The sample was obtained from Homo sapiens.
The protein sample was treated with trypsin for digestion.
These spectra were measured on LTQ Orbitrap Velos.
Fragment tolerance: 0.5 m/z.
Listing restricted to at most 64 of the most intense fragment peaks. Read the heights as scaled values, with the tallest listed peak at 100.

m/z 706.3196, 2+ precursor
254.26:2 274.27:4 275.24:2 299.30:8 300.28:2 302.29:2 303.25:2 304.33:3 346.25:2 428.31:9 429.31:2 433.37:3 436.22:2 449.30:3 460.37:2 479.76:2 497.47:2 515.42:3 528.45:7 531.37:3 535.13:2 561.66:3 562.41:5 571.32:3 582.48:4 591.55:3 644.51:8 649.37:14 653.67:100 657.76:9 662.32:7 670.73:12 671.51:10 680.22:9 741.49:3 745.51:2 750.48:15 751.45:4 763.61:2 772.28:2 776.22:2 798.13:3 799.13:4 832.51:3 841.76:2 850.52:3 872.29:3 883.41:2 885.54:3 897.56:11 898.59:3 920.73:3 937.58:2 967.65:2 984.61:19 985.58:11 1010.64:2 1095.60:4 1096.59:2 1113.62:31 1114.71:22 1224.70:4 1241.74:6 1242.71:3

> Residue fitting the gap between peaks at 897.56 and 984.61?
Measured gap 87.05 versus residue mass 87.03: a match to serine (S).

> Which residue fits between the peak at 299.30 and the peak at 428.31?
Gap of 129.01 observed, consistent with residue mass 129.04 for glutamate (E).

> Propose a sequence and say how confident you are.
1. (+57.02)-IQESFTSEEER: probable

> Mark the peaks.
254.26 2 ?
274.27 4 ?
275.24 2 ?
299.30 8 b2
300.28 2 ?
302.29 2 ?
303.25 2 ?
304.33 3 y2
346.25 2 ?
428.31 9 b3
429.31 2 b3 M+1
433.37 3 y3
436.22 2 ?
449.30 3 y7^2
460.37 2 ?
479.76 2 ?
497.47 2 b4-H2O
515.42 3 b4
528.45 7 ?
531.37 3 ?
535.13 2 ?
561.66 3 ?
562.41 5 y4
571.32 3 ?
582.48 4 ?
591.55 3 ?
644.51 8 b5-H2O
649.37 14 y5
653.67 100 ?
657.76 9 ?
662.32 7 b5
670.73 12 ?
671.51 10 ?
680.22 9 ?
741.49 3 ?
745.51 2 b6-H2O
750.48 15 y6
751.45 4 y6 M+1
763.61 2 ?
772.28 2 ?
776.22 2 ?
798.13 3 ?
799.13 4 ?
832.51 3 b7-H2O
841.76 2 ?
850.52 3 b7
872.29 3 ?
883.41 2 ?
885.54 3 ?
897.56 11 y7
898.59 3 y7 M+1
920.73 3 ?
937.58 2 ?
967.65 2 ?
984.61 19 y8
985.58 11 y8 M+1
1010.64 2 ?
1095.60 4 y9-H2O
1096.59 2 ?
1113.62 31 y9
1114.71 22 y9 M+1
1224.70 4 y10-NH3
1241.74 6 y10
1242.71 3 y10 M+1

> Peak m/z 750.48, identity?
mz=750.48; ion=y6; description=the last 6 residues (TSEEER), charge 1+

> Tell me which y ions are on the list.
y2, y3, y4, y5, y6, y7, y8, y9 and y10.